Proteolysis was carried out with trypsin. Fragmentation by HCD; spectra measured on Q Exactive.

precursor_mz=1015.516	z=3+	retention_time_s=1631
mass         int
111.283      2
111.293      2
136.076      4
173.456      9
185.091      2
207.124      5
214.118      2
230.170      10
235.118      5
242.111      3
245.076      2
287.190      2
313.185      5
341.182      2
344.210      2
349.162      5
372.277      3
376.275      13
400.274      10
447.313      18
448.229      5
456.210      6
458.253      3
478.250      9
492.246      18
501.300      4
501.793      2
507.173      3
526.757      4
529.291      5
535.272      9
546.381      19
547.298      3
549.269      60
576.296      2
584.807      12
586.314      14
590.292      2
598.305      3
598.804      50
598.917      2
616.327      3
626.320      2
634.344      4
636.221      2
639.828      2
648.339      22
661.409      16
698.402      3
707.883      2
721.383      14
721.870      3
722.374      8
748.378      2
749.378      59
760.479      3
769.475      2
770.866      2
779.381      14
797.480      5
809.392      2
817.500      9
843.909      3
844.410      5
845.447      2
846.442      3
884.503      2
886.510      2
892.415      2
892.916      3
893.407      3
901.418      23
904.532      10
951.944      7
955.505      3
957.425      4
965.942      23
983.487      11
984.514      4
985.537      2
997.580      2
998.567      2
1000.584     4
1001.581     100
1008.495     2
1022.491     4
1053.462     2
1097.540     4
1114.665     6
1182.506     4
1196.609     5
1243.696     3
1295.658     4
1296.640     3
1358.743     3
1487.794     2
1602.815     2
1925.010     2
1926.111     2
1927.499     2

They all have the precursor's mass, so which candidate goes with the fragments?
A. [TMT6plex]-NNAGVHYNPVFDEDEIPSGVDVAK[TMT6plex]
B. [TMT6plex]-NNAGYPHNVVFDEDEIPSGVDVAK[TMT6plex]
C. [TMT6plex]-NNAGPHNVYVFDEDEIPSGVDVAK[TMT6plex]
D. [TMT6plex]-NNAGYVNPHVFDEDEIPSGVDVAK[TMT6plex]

B, i.e. [TMT6plex]-NNAGYPHNVVFDEDEIPSGVDVAK[TMT6plex].

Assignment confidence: 99%
Peaks accounted for:
136.076 → immonium Y
185.091 → internal PS
207.124 → internal PH-28
214.118 → internal NV
230.170 → intact tag
235.118 → internal PH
242.111 → internal PSG
245.076 → internal DE
313.185 → internal NVV
341.182 → internal PSGV
344.210 → b1
349.162 → internal PHN
376.275 → y1
447.313 → y2
448.229 → internal PHNV
456.210 → internal PSGVD
458.253 → b2
492.246 → b7^2
501.300 → y8^2
507.173 → internal FDED
529.291 → b3
546.381 → y3
547.298 → internal PHNVV
549.269 → b8^2
586.314 → b4
590.292 → b9-17^2
598.804 → b9^2
639.828 → b10-17^2
648.339 → b10^2
661.409 → y4
721.383 → a5
721.870 → b11^2
749.378 → b5
760.479 → y5
770.866 → b12-17^2
779.381 → b12^2
817.500 → y6
843.909 → b13^2
844.410 → b13^2+i
846.442 → b6
886.510 → y7-18
892.415 → b14-18^2
892.916 → b14-17^2
901.418 → b14^2
904.532 → y7
957.425 → b15-17^2
965.942 → b15^2
983.487 → b7
1001.581 → y8
1022.491 → b16^2
1097.540 → b8
1114.665 → y9
1196.609 → b9
1243.696 → y10
1295.658 → b10
1358.743 → y11
1487.794 → y12
1602.815 → y13